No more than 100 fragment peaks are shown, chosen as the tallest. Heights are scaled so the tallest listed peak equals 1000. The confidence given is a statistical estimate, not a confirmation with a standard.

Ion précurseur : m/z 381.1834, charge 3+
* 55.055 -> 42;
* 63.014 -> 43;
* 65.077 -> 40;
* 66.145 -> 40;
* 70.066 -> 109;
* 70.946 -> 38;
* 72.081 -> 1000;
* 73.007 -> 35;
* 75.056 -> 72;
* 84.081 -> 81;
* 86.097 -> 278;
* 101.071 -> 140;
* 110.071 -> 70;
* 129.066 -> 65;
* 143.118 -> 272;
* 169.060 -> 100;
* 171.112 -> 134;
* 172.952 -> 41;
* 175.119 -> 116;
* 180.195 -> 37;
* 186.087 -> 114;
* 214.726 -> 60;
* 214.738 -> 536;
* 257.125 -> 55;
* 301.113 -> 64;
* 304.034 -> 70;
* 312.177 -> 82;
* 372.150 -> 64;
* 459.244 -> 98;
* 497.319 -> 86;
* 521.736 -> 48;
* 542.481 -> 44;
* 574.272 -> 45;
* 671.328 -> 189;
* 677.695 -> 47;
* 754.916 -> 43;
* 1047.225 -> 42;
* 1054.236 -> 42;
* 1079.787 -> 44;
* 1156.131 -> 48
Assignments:
imm(P): 70.066
imm(V): 72.081
imm(Q): 101.071
imm(H): 110.071
int AG: 129.066
a2: 143.118
b2: 171.112
y1: 175.119
int GQ: 186.087
int AGQ: 257.125
int GQD: 301.113
y2: 312.177
int AGQD: 372.150
y3: 459.244
y9(2+): 521.736
y4: 574.272
y5: 671.328
Ranking:
- VAGQDPDFHR: confident
PTMs: none | Backbone bonds with an ion: 7 of 9 | Residues whose order the peaks leave open: G3-D5

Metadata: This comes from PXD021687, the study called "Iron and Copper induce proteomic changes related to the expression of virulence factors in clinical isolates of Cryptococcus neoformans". Sample from Cryptococcus neoformans VNI. Sample conditions: strain: clinical isolate 2807 (VNI); material: cytoplasmic protein extract of yeast cells; medium: minimal medium. The peptides come from proteins digested with trypsin. Instrument used: Q Exactive HF.